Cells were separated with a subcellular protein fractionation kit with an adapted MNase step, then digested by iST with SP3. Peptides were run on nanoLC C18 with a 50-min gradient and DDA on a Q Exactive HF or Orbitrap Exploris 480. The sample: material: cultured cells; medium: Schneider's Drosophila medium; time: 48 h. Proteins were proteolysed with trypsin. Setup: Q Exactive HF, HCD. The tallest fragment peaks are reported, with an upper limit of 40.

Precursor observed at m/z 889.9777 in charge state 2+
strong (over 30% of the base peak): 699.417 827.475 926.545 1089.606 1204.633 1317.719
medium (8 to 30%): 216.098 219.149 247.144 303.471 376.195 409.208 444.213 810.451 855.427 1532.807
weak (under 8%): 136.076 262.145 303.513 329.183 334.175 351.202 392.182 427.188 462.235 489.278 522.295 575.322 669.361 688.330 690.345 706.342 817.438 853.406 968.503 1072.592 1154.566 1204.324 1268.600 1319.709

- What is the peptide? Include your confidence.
  FVSQLDYVQPLLNSR
Chance of being right: 99%

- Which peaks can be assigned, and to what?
  imm Y = 136.076, int. SQ = 216.098, a2+ = 219.149, b2+ = 247.144, int. SQL = 329.183, b3+ = 334.175, y3+ = 376.195, int. LDY = 392.182, int. SQLD = 444.213, b4+ = 462.235, y4+ = 489.278, b5+ = 575.322, b6+ = 690.345, y6+ = 699.417, y7-NH3+ = 810.451, y7+ = 827.475, b7+ = 853.406, y8+ = 926.545, y9+ = 1089.606, y10+ = 1204.633, y11+ = 1317.719, y13+ = 1532.807

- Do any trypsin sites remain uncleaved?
  Missed cleavages: none.

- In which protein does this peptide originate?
  Hydroxymethylglutaryl-CoA synthase (Hmgs, Q7K4Q9), residues 389 to 403.

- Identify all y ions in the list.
  y3, y4, y6, y7, y8, y9, y10, y11 and y13.